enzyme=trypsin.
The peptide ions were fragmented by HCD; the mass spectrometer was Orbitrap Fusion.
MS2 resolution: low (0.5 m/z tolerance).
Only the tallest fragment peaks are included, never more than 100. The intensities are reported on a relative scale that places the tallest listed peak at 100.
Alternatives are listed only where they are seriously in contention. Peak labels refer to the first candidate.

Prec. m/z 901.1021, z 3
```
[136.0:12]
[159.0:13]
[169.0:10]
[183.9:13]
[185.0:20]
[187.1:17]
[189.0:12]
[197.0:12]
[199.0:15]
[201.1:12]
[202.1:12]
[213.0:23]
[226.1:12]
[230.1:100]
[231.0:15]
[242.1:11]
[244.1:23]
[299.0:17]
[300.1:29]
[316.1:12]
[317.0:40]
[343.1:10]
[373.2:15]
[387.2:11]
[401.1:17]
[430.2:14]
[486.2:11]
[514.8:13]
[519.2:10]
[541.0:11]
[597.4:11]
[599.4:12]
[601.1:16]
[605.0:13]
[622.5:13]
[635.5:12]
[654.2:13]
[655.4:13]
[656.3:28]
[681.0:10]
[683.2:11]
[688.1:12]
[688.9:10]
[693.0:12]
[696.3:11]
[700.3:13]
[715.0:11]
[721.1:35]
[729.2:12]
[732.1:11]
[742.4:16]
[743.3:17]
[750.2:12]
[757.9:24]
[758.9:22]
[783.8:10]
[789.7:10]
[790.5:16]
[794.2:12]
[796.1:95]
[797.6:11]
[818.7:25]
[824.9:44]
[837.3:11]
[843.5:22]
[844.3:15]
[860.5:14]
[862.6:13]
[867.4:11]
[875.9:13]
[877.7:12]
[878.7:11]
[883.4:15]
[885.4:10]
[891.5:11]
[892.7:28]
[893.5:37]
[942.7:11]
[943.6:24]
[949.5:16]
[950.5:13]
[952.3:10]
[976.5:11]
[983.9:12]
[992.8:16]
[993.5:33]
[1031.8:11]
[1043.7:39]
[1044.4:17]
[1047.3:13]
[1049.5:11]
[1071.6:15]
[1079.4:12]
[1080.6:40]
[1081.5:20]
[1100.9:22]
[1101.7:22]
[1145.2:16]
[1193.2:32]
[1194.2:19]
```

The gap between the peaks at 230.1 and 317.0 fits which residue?
Gap: 86.9 | Match: serine (S) | Residue mass: 87.0

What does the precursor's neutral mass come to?
From (m/z − 1.00728) × 3 we get 2700.284 Da.

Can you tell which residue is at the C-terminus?
Lysine [K].

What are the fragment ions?
244.1 = y2 | 486.2 = y4 | 599.4 = y5 | 943.6 = y8 | 1080.6 = y9 | 843.5 = y14^2 | 949.5 = y16^2 | 993.5 = y17^2 | 1043.7 = y18^2 | 1193.2 = y21^2 | 796.1 = y21^3 | 824.9 = y22^3 | 230.1 = b2 | 317.0 = b3 | 226.1 = y2-H2O | 213.0 = b2-NH3 | 299.0 = b3-H2O | 202.1 = a2 | 136.0 = immonium Y | 1081.5 = y9 iso1

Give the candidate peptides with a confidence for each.
  NDSPSDTSIVYETVIHDNDLNKPK 99%

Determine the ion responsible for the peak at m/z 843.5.
mz=843.5; ion=y14^2; description=the last 14 residues (YETVIHDNDLNKPK), charge 2+